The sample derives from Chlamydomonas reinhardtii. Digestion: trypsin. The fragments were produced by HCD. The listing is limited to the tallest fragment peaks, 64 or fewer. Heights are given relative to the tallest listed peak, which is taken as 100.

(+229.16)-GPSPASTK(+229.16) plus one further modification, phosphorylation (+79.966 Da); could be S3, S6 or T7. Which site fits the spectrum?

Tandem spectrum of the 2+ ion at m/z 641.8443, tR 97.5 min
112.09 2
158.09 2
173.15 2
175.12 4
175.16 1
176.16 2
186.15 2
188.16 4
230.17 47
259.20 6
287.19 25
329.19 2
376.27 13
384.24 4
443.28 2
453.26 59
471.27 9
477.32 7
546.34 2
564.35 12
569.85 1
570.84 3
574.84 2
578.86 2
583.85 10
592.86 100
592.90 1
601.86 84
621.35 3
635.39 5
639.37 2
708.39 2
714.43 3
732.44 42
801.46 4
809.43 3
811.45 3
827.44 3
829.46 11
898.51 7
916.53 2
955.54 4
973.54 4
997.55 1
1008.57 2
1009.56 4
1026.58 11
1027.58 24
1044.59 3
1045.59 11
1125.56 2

The site turns out to be S3: (+229.16)-GPS(+79.97)PASTK(+229.16). The evidence from y3 at 564.35, y4 at 635.39 and y5 at 732.44 fits S3 and not S6. Ion evidence (y2 at 477.32, y3 at 564.35 and y5 at 732.44) fits S3, not T7.

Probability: 0.99
Marked peaks:
mz,ion
376.27,y1
477.32,y2
564.35,y3
635.39,y4
732.44,y5
287.19,b1
384.24,b2
546.34,y3-H2O
714.43,y5-H2O
801.46,y6-H3PO4
898.51,y7-H3PO4
453.26,b3-H3PO4
621.35,b5-H3PO4
708.39,b6-H3PO4
809.43,b7-H3PO4
259.20,a1
592.86,p-H3PO4(2+)
230.17,tag ion